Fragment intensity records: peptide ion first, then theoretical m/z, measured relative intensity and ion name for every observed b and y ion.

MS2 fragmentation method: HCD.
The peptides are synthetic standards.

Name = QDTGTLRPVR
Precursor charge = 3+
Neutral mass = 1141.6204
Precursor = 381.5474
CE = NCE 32
mz	Relative intensity	Annotation
399.751	999	y7++
450.275	919	y8++
371.240	779	y3
507.788	320	y9++
175.119	280	y1
320.716	200	y5++
264.174	70	y4++
186.124	30	y3++
244.093	20	b2
274.187	10	y2
484.762	10	b9++

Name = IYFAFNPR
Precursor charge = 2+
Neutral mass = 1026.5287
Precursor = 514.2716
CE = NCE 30
mz	Relative intensity	Annotation
751.389	999	y6
604.320	310	y5
914.452	220	y7
277.155	210	b2
533.283	180	y4
272.172	40	y2
386.215	30	y3
424.223	30	b3
376.198	20	y6++

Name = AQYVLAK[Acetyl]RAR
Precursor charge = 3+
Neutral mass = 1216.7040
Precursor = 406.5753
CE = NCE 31
mz	Relative intensity	Annotation
509.811	999	y8++
428.280	270	y7++
378.746	200	y6++
200.103	130	b2
322.204	70	y5++
573.841	60	y9++
756.484	60	y6
175.119	50	y1
643.400	20	y5
246.156	10	y2

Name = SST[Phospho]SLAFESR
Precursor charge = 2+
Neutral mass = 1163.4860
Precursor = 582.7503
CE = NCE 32
mz	Relative intensity	Annotation
609.299	999	y5
538.262	370	y4
809.415	350	y7
722.383	300	y6
262.151	190	y2
391.194	120	y3
175.071	100	b2
175.119	40	y1
356.085	40	b3
443.117	20	b4
361.695	10	y6++
990.429	10	y8

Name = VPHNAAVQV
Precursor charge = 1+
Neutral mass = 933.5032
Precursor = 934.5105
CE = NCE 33
mz	Relative intensity	Annotation
590.305	999	b6
738.389	519	y7
334.187	410	b3
689.373	400	b7
448.230	380	b4
519.267	320	b5
835.442	270	y8
817.432	150	b8
197.128	70	b2
345.213	60	y3

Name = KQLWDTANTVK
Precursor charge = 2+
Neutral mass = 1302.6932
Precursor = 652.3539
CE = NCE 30
mz	Relative intensity	Annotation
1047.547	999	y9
934.463	619	y8
147.113	450	y1
1175.605	370	y10
748.384	360	y7
633.357	240	y6
957.479	210	b8
1058.526	190	b9
370.245	180	b3
257.161	170	b2
1157.595	170	b10
588.306	150	y10++
246.181	120	y2
461.272	120	y4
843.436	120	b7

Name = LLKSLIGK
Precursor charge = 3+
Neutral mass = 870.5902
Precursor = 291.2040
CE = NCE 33
mz	Relative intensity	Annotation
204.134	999	y2
317.218	380	y3
517.334	280	y5
147.113	270	y1
645.429	110	y6
442.302	100	b4
430.302	80	y4
355.270	60	b3
227.175	40	b2
323.218	30	y6++
555.386	20	b5

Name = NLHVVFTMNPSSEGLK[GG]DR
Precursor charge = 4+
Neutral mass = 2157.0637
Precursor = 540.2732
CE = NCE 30
mz	Relative intensity	Annotation
551.778	999	y9++
563.330	340	b5
464.262	300	b4
811.446	290	b7
532.284	280	y3
702.389	260	y5
918.464	240	y7
1005.496	220	y8
710.398	200	b6
365.193	160	b3
831.432	140	y6
1102.549	120	y9
290.146	110	y2
175.119	100	y1
608.799	100	y10++
645.368	80	y4
368.188	70	y9+++
942.487	60	b8
1056.530	50	b9
503.252	40	y8++
228.134	30	b2

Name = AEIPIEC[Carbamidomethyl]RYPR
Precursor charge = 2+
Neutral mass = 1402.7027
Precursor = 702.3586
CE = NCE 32
mz	Relative intensity	Annotation
602.319	999	y9++
545.777	589	y8++
201.087	380	b2
376.187	220	y5++
1090.546	190	y8
175.119	110	y1
272.172	80	y2
435.235	60	y3
751.367	60	y5
314.171	50	b3
411.224	50	b4
969.482	40	b8
440.708	20	y6++
666.840	20	y10++
880.409	20	y6
1132.546	20	b9
1229.598	20	b10
993.493	10	y7

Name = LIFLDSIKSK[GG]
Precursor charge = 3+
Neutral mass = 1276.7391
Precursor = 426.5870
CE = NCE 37
mz	Relative intensity	Annotation
476.283	999	y3
261.156	859	y1
348.188	769	y2
791.426	629	y6
227.175	470	b2
676.399	300	y5
589.367	180	y4
904.510	140	y7
374.244	50	b3
1051.578	10	y8

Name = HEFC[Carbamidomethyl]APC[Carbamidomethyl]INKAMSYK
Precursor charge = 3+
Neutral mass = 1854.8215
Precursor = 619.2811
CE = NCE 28
mz	Relative intensity	Annotation
645.245	999	b5
267.109	908	b2
606.299	818	y10++
795.367	818	y13++
147.113	636	y1
859.889	636	y14++
599.286	545	y5
841.424	454	y7
1211.591	454	y10
641.818	272	y11++
721.833	272	y12++
902.328	272	b7
954.508	272	y8
310.176	182	y2
397.208	182	y3
574.208	182	b4
664.797	182	b11++
727.381	182	y6
1015.412	91	b8

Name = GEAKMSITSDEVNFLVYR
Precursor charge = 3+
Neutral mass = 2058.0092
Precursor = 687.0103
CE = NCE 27
mz	Relative intensity	Annotation
811.446	999	y6
550.335	460	y4
437.251	390	y3
697.403	380	y5
910.515	310	y7
338.182	270	y2
1149.509	260	b11
717.360	230	b7
1020.467	180	b10
818.408	140	b8
575.258	130	b11++
755.348	120	b14++
510.737	90	b10++
175.119	80	y1
187.071	80	b2
1039.557	80	y8
409.707	70	b8++
604.276	70	b6
905.440	60	b9
1241.616	60	y10
1248.578	60	b12
517.244	50	b5
624.792	50	b12++
1154.584	50	y9
681.814	30	b13++
1362.621	30	b13
671.836	20	y11++
258.108	10	b3

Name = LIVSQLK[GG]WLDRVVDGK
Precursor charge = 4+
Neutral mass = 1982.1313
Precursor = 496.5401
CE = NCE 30
mz	Relative intensity	Annotation
829.455	999	y13++
598.364	739	b9++
204.134	679	y2
721.909	539	y11++
665.367	500	y10++
227.175	450	b2
586.328	440	y14+++
544.298	410	y9++
785.939	270	y12++
553.306	200	y13+++
394.717	110	y7++
451.259	110	y8++
878.989	110	y14++
319.161	100	y3
673.399	100	y6
147.113	80	y1